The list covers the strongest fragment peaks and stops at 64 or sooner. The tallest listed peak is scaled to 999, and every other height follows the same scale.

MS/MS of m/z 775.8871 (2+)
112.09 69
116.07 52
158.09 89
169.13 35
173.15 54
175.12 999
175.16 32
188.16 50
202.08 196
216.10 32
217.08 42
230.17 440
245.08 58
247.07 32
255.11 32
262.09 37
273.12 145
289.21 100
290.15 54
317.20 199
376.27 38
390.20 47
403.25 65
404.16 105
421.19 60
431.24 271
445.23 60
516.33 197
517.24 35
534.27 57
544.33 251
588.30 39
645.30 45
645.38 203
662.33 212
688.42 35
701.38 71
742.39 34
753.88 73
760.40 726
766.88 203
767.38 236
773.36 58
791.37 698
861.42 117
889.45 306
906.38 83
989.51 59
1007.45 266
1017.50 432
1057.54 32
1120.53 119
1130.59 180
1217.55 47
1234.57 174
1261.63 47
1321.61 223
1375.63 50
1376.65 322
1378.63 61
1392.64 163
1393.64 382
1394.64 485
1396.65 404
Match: [TMT6plex]-SNITDEQLMDR
Reliability: firm, 99%
Modifications: a TMT 6/10/11-plex tag on the N-terminus
Elemental formula: C60[13C]4H108N17[15N]O24S
Calculated monoisotopic mass: 1549.7609 Da
Precursor mass error: -0.8 ppm
Intensity explained: 73%
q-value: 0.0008
Protein: Beta-glucosidase (EU348_03060, A0A411DII1)
Residues: 37-47
Neutral mass: 1549.760 Da
Order not fixed by the main ion series: none
Peak assignments: 112.09 [imm(R-17)] | 158.09 [y1-17] | 175.12 [y1] | 217.08 [internal TD] | 230.17 [cleaved tag] | 245.08 [internal DE] | 247.07 [internal MD] | 273.12 [y2-17] | 289.21 [a1] | 290.15 [y2] | 317.20 [b1] | 403.25 [a2] | 404.16 [y3-17] | 421.19 [y3] | 431.24 [b2] | 516.33 [a3] | 517.24 [y4-17] | 534.27 [y4] | 544.33 [b3] | 645.30 [y5-17] | 645.38 [b4] | 662.33 [y5] | 742.39 [b5-18] | 760.40 [b5] | 766.88 [p-18^2] | 767.38 [p-17^2] | 773.36 [y6-18] | 791.37 [y6] | 889.45 [b6] | 989.51 [a7] | 1007.45 [y8] | 1017.50 [b7] | 1120.53 [y9] | 1130.59 [b8] | 1217.55 [y10-17] | 1234.57 [y10] | 1261.63 [b9] | 1376.65 [b10]

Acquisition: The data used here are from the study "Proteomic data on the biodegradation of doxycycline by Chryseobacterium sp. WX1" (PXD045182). The sample originates from Chryseobacterium sp. P567. Recorded for this sample: strain: WX1; material: cells; time: 24 h; medium: doxycycline degradation medium. The proteins underwent trypsin digestion. Instrument used: Orbitrap Exploris 480. Fragmentation used: HCD.